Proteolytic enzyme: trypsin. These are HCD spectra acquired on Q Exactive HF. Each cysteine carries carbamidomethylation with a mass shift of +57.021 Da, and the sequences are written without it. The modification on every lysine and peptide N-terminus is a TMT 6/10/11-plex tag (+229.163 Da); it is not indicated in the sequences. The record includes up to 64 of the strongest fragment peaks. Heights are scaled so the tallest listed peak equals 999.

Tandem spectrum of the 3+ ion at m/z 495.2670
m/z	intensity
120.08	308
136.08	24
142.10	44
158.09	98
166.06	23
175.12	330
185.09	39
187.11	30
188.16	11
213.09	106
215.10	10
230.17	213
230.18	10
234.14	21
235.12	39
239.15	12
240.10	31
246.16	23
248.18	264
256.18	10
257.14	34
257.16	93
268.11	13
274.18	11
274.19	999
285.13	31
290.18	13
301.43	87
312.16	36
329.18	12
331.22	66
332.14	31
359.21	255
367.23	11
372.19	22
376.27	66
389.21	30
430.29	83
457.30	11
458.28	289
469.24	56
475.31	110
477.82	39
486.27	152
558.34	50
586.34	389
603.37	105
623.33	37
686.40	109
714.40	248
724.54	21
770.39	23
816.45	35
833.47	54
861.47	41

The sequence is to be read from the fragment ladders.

Precursor neutral mass is 1482.779 Da (m/z 495.2670, charge state 3+).

From the C-terminus, the y series, with water plus one proton (19.018) as its origin:
y1 175.12: +156.10 = R
y2 274.19: +99.07 = V
y3 389.21: +115.02 = D
y4 486.27: +97.06 = P
y5 623.33: +137.06 = H
y6 770.39: +147.06 = F
From the last y ion to the intact peptide (MH+): 713.40 = an unassigned stretch

Reading from the N-terminal end, the b series starts at a proton (1.007):
b1 359.21: +358.20 = E with the terminal +229.16
b2 458.28: +99.07 = V
b3 586.34: +128.06 = Q
b4 714.40: +128.06 = Q
b5 861.47: +147.07 = F

The match is EVQQFHPDVR (calculated mass 1482.778 Da).

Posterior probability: 99%
Fragment annotation: imm F = 120.08; y1-NH3 = 158.09; y1 = 175.12; int PD-CO = 185.09; int DV-CO = 187.11; int PD = 213.09; int DV = 215.10; whole tag = 230.17; int HP = 235.12; y2-H2O = 256.18; int FH-CO = 257.14; y2-NH3 = 257.16; y2 = 274.19; int FH = 285.13; int PDV = 312.16; a1 = 331.22; b1 = 359.21; y3-NH3 = 372.19; y3 = 389.21; a2 = 430.29; b2 = 458.28; y4-NH3 = 469.24; y4 = 486.27; a3 = 558.34; b3 = 586.34; y5 = 623.33; a4 = 686.40; b4 = 714.40; y6 = 770.39; a5 = 833.47; b5 = 861.47